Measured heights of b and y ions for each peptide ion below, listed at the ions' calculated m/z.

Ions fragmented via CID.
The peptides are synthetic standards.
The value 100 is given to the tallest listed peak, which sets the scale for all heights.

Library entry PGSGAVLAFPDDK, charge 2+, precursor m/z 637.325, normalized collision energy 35
242.114 6 b3
262.140 37 y2
299.135 4 b4
370.172 21 b5
377.167 4 y3
403.208 1 y7^2
469.241 33 b6
474.219 100 y4
488.261 1 y9^2
560.288 1 y11^2
582.325 39 b7
588.798 1 y12^2
621.288 83 y5
653.362 37 b8
692.325 72 y6
800.430 53 b9
805.409 97 y7
897.483 3 b10
904.477 54 y8
975.515 9 y9
1012.510 63 b11
1032.536 11 y10
1119.568 20 y11
1127.537 18 b12
1176.589 13 y12

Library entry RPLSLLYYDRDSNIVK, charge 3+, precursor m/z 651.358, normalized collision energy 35
237.158 1 y4^2
246.181 5 y2
254.161 2 b2
280.674 1 y5^2
338.187 1 y6^2
340.726 1 b6^2
359.265 1 y3
416.238 11 y7^2
422.258 1 b7^2
454.277 1 b4
473.308 2 y4
503.790 1 b8^2
555.283 1 y9^2
560.340 12 y5
561.303 4 b9^2
567.361 4 b5
636.815 2 y10^2
639.354 5 b10^2
675.367 2 y6
680.445 7 b6
693.357 1 y11^2
696.867 30 b11^2
740.383 4 b12^2
749.899 1 y12^2
793.415 1 y13^2
797.405 81 b13^2
831.468 4 y7
843.509 5 b7
849.957 1 y14^2
853.947 99 b14^2
898.483 17 y15^2
903.481 100 b15^2
1006.572 1 b8
1109.559 1 y9
1121.599 9 b9
1272.622 1 y10
1277.700 1 b10
1385.706 1 y11
1392.727 1 b11
1498.790 1 y12
1585.822 1 y13

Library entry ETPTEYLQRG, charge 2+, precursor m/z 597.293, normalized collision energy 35
231.098 1 b2
232.140 5 y2
318.677 1 y5^2
328.150 2 b3
360.199 11 y3
383.198 1 y6^2
429.198 1 b4
473.283 22 y4
482.248 100 y8^2
532.772 1 y9^2
558.241 2 b5
559.777 11 b9^2
636.346 21 y5
721.304 1 b6
765.389 5 y6
834.388 1 b7
866.437 1 y7
962.447 1 b8
963.489 11 y8
1064.537 1 y9

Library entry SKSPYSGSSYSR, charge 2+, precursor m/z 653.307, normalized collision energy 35
216.134 22 b2
262.151 1 y2
303.166 18 b3
325.661 1 b6^2
328.654 1 y6^2
354.172 1 b7^2
372.170 1 y7^2
400.219 1 b4
425.214 2 y3
441.204 1 b9^2
453.701 2 y8^2
502.228 10 y9^2
512.246 3 y4
545.744 30 y10^2
563.282 2 b5
566.251 1 b11^2
599.278 3 y5
609.791 3 y11^2
656.300 1 y6
707.336 1 b7
743.332 14 y7
794.368 1 b8
881.400 1 b9
906.395 6 y8
1003.448 100 y9
1044.463 1 b10
1090.480 69 y10
1131.495 1 b11
1218.575 1 y11

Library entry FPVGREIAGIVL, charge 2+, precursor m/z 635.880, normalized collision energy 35
231.170 19 y2
245.128 2 b2
344.197 3 b3
344.254 3 y3
400.227 1 b7^2
401.218 3 b4
401.276 3 y4
435.745 1 b8^2
435.774 1 y8^2
464.256 6 b9^2
464.285 6 y9^2
472.313 3 y5
513.819 14 y10^2
520.798 80 b10^2
557.319 6 b5
562.345 7 y11^2
570.332 100 b11^2
585.397 2 y6
686.362 2 b6
714.440 1 y7
799.446 11 b7
870.483 15 b8
870.541 15 y8
927.505 15 b9
927.562 15 y9
1026.631 12 y10
1040.589 50 b10
1123.683 1 y11
1139.657 3 b11

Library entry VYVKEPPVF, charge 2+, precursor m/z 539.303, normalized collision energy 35
166.086 17 y1
263.139 42 b2
265.155 1 y2
310.176 1 b5^2
362.207 13 y3
407.229 15 b7^2
408.237 5 y7^2
456.763 71 b8^2
459.260 23 y4
489.768 5 y8^2
490.302 9 b4
588.303 5 y5
619.345 20 b5
716.398 26 y6
813.451 1 b7
815.466 100 y7
912.519 44 b8
978.529 4 y8

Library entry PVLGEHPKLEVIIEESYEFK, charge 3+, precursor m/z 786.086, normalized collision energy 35
294.181 7 y2
310.213 6 b3
317.171 3 b6^2
337.163 1 y5^2
367.234 3 b4
423.224 5 y3
466.206 2 y7^2
486.287 4 b9^2
496.277 12 b5
550.809 12 b10^2
579.290 5 y9^2
586.287 20 y4
600.343 28 b11^2
628.824 6 y10^2
633.336 24 b6
656.885 100 b12^2
673.319 26 y5
693.345 9 y11^2
713.427 62 b13^2
730.388 8 b7
749.887 12 y12^2
777.948 31 b14^2
802.362 27 y6
842.469 20 b15^2
858.483 4 b8
862.461 19 y14^2
885.985 25 b16^2
930.991 70 y15^2
931.404 70 y7
967.517 8 b17^2
971.567 4 b9
995.512 3 y16^2
1024.023 31 y17^2
1032.038 36 b18^2
1044.488 69 y8
1080.565 78 y18^2
1100.610 6 b10
1105.573 18 b19^2
1130.099 5 y19^2
1157.573 20 y9
1199.678 7 b11
1256.641 5 y10
1312.762 5 b12
1385.683 3 y11
1425.846 3 b13
1498.768 3 y12
1554.889 1 b14
1723.915 1 y14

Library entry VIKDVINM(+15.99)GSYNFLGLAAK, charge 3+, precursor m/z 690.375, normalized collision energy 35
213.160 7 b2
218.150 9 y2
278.179 2 b5^2
286.692 1 y6^2
289.187 26 y3
334.721 1 b6^2
341.255 3 b3
360.226 2 y7^2
391.742 2 b7^2
402.271 11 y4
417.248 4 y8^2
456.282 21 b4
459.293 74 y5
465.260 14 b8^2
493.771 8 b9^2
498.779 18 y9^2
537.287 19 b10^2
542.295 4 y10^2
555.350 20 b5
570.806 6 y11^2
572.377 70 y6
618.818 19 b11^2
644.324 26 y12^2
668.434 71 b6
675.840 29 b12^2
701.345 28 y13^2
719.445 49 y7
749.374 42 b13^2
757.887 27 y14^2
782.477 17 b7
805.916 21 b14^2
807.421 14 y15^2
833.488 79 y8
834.427 45 b15^2
864.935 7 y16^2
890.969 25 b16^2
926.487 21 b17^2
928.982 100 y17^2
929.512 100 b8
962.006 12 b18^2
985.524 8 y18^2
986.534 8 b9
996.551 60 y9
1073.566 14 b10
1083.583 10 y10
1140.605 32 y11
1236.629 3 b11
1287.640 1 y12
1350.672 1 b12
1401.683 1 y13
1497.741 1 b13
1610.825 1 b14

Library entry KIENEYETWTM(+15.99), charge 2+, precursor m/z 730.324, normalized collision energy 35
242.186 6 b2
267.101 47 y2
371.229 35 b3
389.193 4 b6^2
453.180 34 y3
485.272 20 b4
504.238 11 b8^2
554.228 57 y4
597.277 26 b9^2
614.314 51 b5
647.801 94 b10^2
683.271 47 y5
777.378 48 b6
846.334 37 y6
906.420 100 b7
975.376 15 y7
1007.468 74 b8
1089.419 21 y8
1193.547 94 b9
1218.462 14 y9
1294.595 93 b10
1331.546 6 y10

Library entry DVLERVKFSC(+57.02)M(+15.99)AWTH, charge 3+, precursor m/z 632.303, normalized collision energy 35
215.103 15 b2
222.106 1 y3^2
257.124 13 y2
257.624 13 y4^2
307.169 1 b5^2
328.187 5 b3
331.142 1 y5^2
411.157 6 y6^2
420.751 1 b7^2
443.204 10 y3
454.673 4 y7^2
457.229 5 b4
514.241 16 y4
528.207 16 y8^2
537.801 9 b9^2
613.330 29 b5
617.816 20 b10^2
641.789 5 y10^2
661.276 15 y5
691.334 5 b11^2
712.399 50 b6
719.840 25 y11^2
726.852 9 b12^2
784.361 34 y12^2
819.892 21 b13^2
821.307 20 y6
840.494 100 b7
840.903 100 y13^2
870.416 67 b14^2
890.437 5 y14^2
908.339 21 y7
987.562 8 b8
1055.407 14 y8
1074.594 3 b9
1183.502 2 y9
1234.625 1 b10
1282.571 1 y10
1381.660 1 b11
1452.697 1 b12

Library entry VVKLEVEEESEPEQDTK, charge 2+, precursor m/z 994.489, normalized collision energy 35
327.239 1 b3
363.187 3 y3
440.323 6 b4
467.212 1 y8^2
491.246 7 y4
528.285 1 b9^2
569.366 9 b5
596.254 1 y10^2
620.289 3 y5
668.434 13 b6
710.310 2 y12^2
717.341 100 y6
749.370 2 b13^2
797.477 12 b7
813.399 1 b14^2
831.373 1 y14^2
846.384 15 y7
895.421 40 y15^2
921.436 5 b16^2
926.519 16 b8
933.416 35 y8
944.955 5 y16^2
1055.562 19 b9
1062.459 19 y9
1142.594 13 b10
1191.501 23 y10
1271.637 57 b11
1320.544 30 y11
1368.689 1 b12
1419.612 22 y12
1497.732 7 b13
1548.655 16 y13
1625.791 6 b14
1661.739 15 y14
1740.817 17 b15
1789.834 1 y15
1841.865 2 b16

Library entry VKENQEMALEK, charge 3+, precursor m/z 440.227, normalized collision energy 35
147.113 7 y1
179.110 1 b3^2
195.123 2 y3^2
228.171 13 b2
230.642 4 y4^2
236.132 2 b4^2
276.155 11 y2
296.162 11 y5^2
300.161 15 b5^2
357.213 11 b3
360.683 4 y6^2
364.682 53 b6^2
389.239 30 y3
424.713 15 y7^2
460.277 73 y4
465.721 6 b8^2
471.256 6 b4
481.734 13 y8^2
522.263 7 b9^2
546.255 25 y9^2
586.784 6 b10^2
591.317 100 y5
599.315 8 b5
610.303 54 y10^2
720.360 30 y6
728.357 15 b6
848.418 1 y7
859.398 2 b7
930.435 1 b8
1043.519 1 b9
1091.504 1 y9

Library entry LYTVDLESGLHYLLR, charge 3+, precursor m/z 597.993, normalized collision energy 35
175.119 1 y1
201.147 1 y3^2
277.155 9 b2
288.203 1 y2
351.208 1 y5^2
378.202 3 b3
401.287 1 y3
407.750 1 y6^2
436.261 2 y7^2
477.271 1 b4
479.777 9 y8^2
544.298 7 y9^2
564.350 4 y4
592.298 22 b5
600.840 2 y10^2
614.814 1 b11^2
658.354 30 y11^2
696.346 1 b12^2
701.409 2 y5
705.382 1 b6
707.888 17 y12^2
752.888 1 b13^2
758.412 100 y13^2
809.430 1 b14^2
814.493 1 y6
834.424 1 b7
839.944 10 y14^2
871.515 1 y7
921.456 1 b8
958.547 1 y8
978.478 1 b9
1087.589 1 y9
1091.562 1 b10
1228.621 1 b11

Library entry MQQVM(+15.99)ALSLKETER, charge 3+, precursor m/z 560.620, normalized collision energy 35
175.119 2 y1
203.108 1 y3^2
260.106 11 b2
304.162 1 y2
331.677 1 y5^2
388.165 5 b3
388.219 5 y6^2
405.209 1 y3
431.735 8 y7^2
487.233 2 b4
488.277 2 y8^2
523.796 5 y9^2
534.252 5 y4
597.313 12 y10^2
634.269 1 b5
638.325 1 b11^2
646.848 28 y11^2
662.347 3 y5
705.306 1 b6
710.877 100 y12^2
753.371 2 b13^2
774.906 16 y13^2
818.390 2 b7
862.463 1 y7
905.422 1 b8
975.547 1 y8
1018.506 1 b9
1046.584 1 y9
1193.620 1 y10
1292.688 1 y11